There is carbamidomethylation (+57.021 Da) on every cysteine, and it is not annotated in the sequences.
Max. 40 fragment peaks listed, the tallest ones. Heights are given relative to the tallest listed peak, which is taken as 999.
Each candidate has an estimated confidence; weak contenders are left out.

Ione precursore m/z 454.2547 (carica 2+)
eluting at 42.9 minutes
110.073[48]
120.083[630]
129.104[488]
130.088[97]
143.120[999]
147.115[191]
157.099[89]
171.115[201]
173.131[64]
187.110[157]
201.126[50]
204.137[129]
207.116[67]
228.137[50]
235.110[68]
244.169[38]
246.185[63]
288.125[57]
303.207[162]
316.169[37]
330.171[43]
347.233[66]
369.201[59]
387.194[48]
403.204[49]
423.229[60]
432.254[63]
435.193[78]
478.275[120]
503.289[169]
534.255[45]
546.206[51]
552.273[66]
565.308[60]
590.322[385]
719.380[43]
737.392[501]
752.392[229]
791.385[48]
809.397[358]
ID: GIFSAEVGK, confident, 99%
Modified residues: none
Molecular formula: C41H66N10O13
Bond coverage: 7 of 8
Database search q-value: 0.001
Neutral mass: 906.495 Da
Residues whose order the peaks leave open: G1-I2
Fragment assignments: 120.083: F immonium, 129.104: y1-H2O+, 130.088: y1-NH3+, 143.120: a2+, 147.115: y1+, 157.099: internal VG, 171.115: b2+, 187.110: y2-NH3+, 204.137: y2+, 207.116: internal FS-CO, 235.110: internal FS, 288.125: internal SAE, 303.207: y3+, 369.201: y7++, 387.194: internal SAEV, 432.254: y4+, 435.193: internal FSAE, 503.289: y5+, 590.322: y6+, 719.380: y7-H2O+, 737.392: y7+

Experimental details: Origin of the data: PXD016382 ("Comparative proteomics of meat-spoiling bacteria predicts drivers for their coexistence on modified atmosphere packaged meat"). Experimental condition: material: bacterial cells; medium: meat simulation medium; time: exponential growth phase. Protein digestion was performed with trypsin. MS instrument: Q Exactive HF-X | fragmentation: HCD.